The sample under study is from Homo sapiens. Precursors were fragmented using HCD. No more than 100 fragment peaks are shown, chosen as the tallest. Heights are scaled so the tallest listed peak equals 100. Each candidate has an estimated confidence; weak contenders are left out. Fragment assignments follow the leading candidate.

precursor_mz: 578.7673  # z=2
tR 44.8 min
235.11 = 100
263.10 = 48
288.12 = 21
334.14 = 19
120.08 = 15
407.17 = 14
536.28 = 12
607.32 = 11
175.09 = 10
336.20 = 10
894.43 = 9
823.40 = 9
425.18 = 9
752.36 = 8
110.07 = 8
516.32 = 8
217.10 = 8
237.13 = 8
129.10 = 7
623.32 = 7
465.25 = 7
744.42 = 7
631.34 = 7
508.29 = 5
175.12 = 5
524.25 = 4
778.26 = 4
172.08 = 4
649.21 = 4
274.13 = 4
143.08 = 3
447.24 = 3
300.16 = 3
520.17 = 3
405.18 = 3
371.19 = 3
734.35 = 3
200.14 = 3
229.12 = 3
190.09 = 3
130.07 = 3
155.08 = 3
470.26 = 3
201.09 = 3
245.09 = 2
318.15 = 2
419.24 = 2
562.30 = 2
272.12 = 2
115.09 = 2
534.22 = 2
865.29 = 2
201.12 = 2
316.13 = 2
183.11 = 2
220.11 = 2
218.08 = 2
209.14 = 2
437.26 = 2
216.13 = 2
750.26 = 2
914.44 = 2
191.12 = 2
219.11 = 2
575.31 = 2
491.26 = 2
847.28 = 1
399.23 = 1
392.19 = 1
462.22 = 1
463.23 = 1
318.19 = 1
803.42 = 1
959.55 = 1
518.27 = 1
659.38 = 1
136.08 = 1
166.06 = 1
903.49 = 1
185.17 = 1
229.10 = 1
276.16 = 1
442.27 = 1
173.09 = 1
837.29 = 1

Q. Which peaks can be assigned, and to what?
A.
mz,ion
288.12,y3 +PGD
425.18,y4 +H
524.25,y5 +V
623.32,y6 +V
752.36,y7 +E
823.40,y8 +A
894.43,y9 +A
263.10,b2 +DF
334.14,b3 +A
405.18,b4 +A
534.22,b5 +E
407.17,y4-H2O
734.35,y7-H2O
245.09,b2-H2O
316.13,b3-H2O
235.11,a2
115.09,int AA-CO
143.08,int AA
155.08,int PG
173.09,int AE-CO
191.12,int FA-CO
201.09,int AE
201.12,int EV-CO
209.14,int VH-CO
219.11,int FA
229.12,int EV
237.13,int VH
272.12,int AAE
300.16,int AEV
336.20,int VVH
371.19,int AAEV
399.23,int AEVV
465.25,int EVVH
110.07,Imm-H
120.08,Imm-F

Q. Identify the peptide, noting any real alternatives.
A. DFAAEVVHPGD
Estimated probability: 99%
Also possible: none

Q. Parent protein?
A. Tyrosine--tRNA ligase, cytoplasmic (YARS1, P54577), residues 298 to 308.

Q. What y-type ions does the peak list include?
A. y3, y4, y5, y6, y7, y8 and y9.